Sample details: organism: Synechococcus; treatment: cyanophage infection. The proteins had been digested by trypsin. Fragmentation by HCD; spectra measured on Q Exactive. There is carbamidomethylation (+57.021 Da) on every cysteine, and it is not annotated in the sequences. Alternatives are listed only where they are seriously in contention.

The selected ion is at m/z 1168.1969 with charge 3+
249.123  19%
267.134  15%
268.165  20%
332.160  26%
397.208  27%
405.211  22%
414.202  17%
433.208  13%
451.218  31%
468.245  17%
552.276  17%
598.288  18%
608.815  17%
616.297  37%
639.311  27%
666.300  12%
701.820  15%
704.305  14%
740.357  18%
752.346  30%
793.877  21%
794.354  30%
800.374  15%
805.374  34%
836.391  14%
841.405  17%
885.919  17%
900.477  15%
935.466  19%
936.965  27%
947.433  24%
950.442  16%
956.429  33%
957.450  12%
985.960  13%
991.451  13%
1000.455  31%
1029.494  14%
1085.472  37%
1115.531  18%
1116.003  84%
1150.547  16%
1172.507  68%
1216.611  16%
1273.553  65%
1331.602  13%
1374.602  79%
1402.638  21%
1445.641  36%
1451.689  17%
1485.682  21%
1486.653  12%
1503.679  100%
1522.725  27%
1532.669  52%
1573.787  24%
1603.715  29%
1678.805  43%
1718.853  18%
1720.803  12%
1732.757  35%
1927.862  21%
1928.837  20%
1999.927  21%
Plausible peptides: {"SDATTEVKDPATDATPAVEASATTSEDTTSFTER": "confident"}
Mods: none | Precursor error: -1.9 ppm | Intensity explained: 62% | Cleavages seen: 21 of 33 | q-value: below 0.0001 | Residues the ladder does not order: S1-V7, K8-D9, P10-A11, T12-D13, P16-A17, T32-R34
Interpreted peaks: 249.123 [int. FT]; 268.165 [int. PAV]; 397.208 [int. PAVE]; 405.211 [y(3)]; 468.245 [int. PAVEA]; 552.276 [y(4)]; 639.311 [y(5)]; 666.300 [b(13)++]; 701.820 [b(14)++]; 704.305 [b(7)]; 740.357 [y(6)]; 752.346 [b(15)++]; 836.391 [b(17)++]; 841.405 [y(7)]; 885.919 [b(18)++]; 947.433 [b(9)]; 950.442 [b(19)++]; 956.429 [y(8)]; 985.960 [b(20)++]; 991.451 [y(19)-H2O++]; 1000.455 [y(19)++]; 1029.494 [b(21)++]; 1085.472 [y(9)]; 1115.531 [b(11)]; 1172.507 [y(10)]; 1273.553 [y(11)]; 1331.602 [b(13)]; 1374.602 [y(12)]; 1402.638 [b(14)]; 1445.641 [y(13)]; 1485.682 [b(15)-H2O]; 1486.653 [b(15)-NH3]; 1503.679 [b(15)]; 1532.669 [y(14)]; 1603.715 [y(15)]; 1732.757 [y(16)]; 1999.927 [y(19)]